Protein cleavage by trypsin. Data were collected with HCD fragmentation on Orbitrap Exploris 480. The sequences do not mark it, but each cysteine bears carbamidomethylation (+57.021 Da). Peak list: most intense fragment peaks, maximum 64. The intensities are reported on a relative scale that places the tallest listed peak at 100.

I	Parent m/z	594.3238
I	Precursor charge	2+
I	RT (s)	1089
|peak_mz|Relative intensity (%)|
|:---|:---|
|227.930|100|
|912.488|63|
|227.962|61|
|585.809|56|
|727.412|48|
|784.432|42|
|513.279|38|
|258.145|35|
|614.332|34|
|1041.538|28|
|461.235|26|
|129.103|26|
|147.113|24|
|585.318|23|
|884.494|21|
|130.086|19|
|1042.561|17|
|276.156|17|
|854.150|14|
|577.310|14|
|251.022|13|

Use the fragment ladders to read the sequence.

The precursor m/z of 594.3238 at charge 2+ translates to a neutral mass of 1186.633 Da.

y ladder as read from the C-terminus, with water plus a proton (19.018) as the base:
y1 147.113: +128.095 = K
y2 276.156: +129.043 = E
y4 461.235: +185.079 = a gap consistent with A + N, or G + Q
From: last y ion; to: whole peptide (MH+); difference: 726.41 = an unresolved gap

b fragments, read from the N-terminus, starting with one proton (1.007):
b(n) 513.279: +512.272 = an unresolved gap
b(n) 614.332: +101.053 = T
b(n) 727.412: +113.080 = L/I
b(n) 784.432: +57.020 = G
b(n) 912.488: +128.056 = Q
b(n) 1041.538: +129.050 = E
Gap between the last b ion and the whole peptide (MH+, less water): 128.09 = K

What the steps support is <gap 512.272>TLGQEK; they leave the rest open. Mass does not tell L from I, so L stands for either.

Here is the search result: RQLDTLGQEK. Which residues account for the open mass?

The gap of 512.272 is RQLD, calculated 512.271.
The whole peptide comes to 1186.631 Da, against 1186.633 measured.

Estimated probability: 99%
Annotated peaks: 147.11: y1 | 276.16: y2 | 461.24: y4 | 513.28: b4 | 614.33: b5 | 727.41: b6 | 784.43: b7 | 912.49: b8 | 1041.54: b9 | 129.10: y1-H2O | 130.09: y1-NH3 | 258.15: y2-H2O | 884.49: a8 | 585.32: precursor-H2O^2+ | 585.81: precursor-NH3^2+